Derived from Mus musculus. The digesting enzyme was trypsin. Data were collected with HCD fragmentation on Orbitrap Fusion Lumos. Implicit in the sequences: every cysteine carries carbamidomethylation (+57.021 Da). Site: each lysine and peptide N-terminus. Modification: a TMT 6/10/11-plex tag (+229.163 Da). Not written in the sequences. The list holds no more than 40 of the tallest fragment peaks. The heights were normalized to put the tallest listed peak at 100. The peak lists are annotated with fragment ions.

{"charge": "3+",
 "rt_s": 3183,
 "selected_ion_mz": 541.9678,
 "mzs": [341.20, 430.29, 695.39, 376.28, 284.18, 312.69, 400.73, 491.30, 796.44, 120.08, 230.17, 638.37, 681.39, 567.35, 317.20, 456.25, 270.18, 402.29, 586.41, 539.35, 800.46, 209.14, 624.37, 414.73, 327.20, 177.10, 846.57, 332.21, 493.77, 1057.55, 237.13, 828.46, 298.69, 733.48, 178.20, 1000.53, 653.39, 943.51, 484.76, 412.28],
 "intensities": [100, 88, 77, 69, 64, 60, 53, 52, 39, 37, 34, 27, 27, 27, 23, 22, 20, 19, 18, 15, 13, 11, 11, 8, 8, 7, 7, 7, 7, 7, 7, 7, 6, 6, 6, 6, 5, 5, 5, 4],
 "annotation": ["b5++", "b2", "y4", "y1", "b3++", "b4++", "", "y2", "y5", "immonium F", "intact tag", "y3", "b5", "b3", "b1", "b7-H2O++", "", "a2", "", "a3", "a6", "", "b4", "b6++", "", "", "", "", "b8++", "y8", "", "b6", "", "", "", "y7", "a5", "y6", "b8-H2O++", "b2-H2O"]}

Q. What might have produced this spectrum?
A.
#1 SLHGGFTGFDK, 99%

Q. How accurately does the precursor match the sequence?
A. Calculated m/z: 541.9680; error: -0.4 ppm.

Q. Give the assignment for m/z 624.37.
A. m/z 624.37 = b4; the first 4 residues (SLHG), charge 1+.